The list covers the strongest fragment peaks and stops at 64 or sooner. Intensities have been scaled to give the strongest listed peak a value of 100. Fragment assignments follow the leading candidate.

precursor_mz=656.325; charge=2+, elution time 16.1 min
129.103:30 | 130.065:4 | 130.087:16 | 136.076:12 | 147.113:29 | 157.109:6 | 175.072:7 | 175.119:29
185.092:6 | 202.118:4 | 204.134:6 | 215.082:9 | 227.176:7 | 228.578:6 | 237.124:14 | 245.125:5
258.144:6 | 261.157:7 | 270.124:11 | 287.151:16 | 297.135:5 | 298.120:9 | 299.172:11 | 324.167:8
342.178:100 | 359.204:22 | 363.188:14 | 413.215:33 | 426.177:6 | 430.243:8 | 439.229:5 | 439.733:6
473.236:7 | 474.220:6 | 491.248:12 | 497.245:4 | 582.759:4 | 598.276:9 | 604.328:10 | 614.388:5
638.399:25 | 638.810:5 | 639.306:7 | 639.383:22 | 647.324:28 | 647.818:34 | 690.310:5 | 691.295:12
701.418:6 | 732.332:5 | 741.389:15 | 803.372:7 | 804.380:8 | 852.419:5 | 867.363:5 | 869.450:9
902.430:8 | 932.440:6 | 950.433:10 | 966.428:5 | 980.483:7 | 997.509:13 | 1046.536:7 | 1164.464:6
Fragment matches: 129.103 [y1-18] | 130.087 [y1-17] | 147.113 [y1] | 258.144 [y2-18] | 287.151 [a2] | 297.135 [b2-18] | 298.120 [b2-17] | 363.188 [y3] | 426.177 [b3-17] | 473.236 [y4-18] | 474.220 [y4-17] | 491.248 [y4] | 604.328 [y5] | 647.324 [parent-18^2] | 647.818 [parent-17^2] | 690.310 [b5-18] | 691.295 [b5-17] | 741.389 [y6] | 804.380 [b6-17] | 852.419 [y7-17] | 869.450 [y7] | 932.440 [b7-17] | 980.483 [y8-17] | 997.509 [y8]
Putative peptide: QWQQHIQSEK
ID confidence: almost certain
Runners-up: none
Mods: none; Calculated monoisotopic mass: 1310.6367 Da; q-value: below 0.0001; Taxon: Homo sapiens; Precursor neutral mass: 1310.635 Da

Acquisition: Source species: Homo sapiens. The study characterises the protein content of stress granules in a neural human cell model carrying wild-type FUS or the ALS-linked FUS P525L mutant. Stress granules induced by arsenite were immunoprecipitated through GFP-tagged G3BP1, with beads-only controls, in triplicate. The sample: material: stress granule immunoprecipitate; genotype: FUS P525L; treatment: anti-GFP pull-down (GFP-G3BP1); stress: sodium arsenite 0.5 mM. Enzyme used for proteolysis: trypsin. Instrument used: Orbitrap Exploris 480. Fragmentation used: HCD.